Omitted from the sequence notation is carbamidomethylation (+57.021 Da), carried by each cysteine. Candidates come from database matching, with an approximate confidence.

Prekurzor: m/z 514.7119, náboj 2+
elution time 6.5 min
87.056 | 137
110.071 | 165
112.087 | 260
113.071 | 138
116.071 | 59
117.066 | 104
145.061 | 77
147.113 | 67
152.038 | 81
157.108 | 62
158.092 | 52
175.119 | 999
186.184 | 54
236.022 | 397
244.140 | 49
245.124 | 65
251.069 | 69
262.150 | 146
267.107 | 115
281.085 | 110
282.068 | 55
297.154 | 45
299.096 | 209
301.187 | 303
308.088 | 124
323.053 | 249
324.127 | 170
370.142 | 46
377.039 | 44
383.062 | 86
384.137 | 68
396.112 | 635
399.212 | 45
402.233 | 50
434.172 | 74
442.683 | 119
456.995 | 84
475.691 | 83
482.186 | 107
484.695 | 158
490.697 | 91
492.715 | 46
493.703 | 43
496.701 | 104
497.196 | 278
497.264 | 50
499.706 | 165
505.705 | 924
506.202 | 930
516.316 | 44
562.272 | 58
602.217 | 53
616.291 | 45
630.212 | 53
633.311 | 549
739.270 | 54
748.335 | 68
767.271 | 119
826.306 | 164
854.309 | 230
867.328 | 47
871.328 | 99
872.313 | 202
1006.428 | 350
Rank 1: none found
Measured neutral mass: 1027.409 Da

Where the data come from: The sample material stems from Mus musculus. Sample details: material: cerebrospinal fluid; extract: ENRICH-iST bead enrichment. Proteins were digested with trypsin. Data were collected on Q Exactive.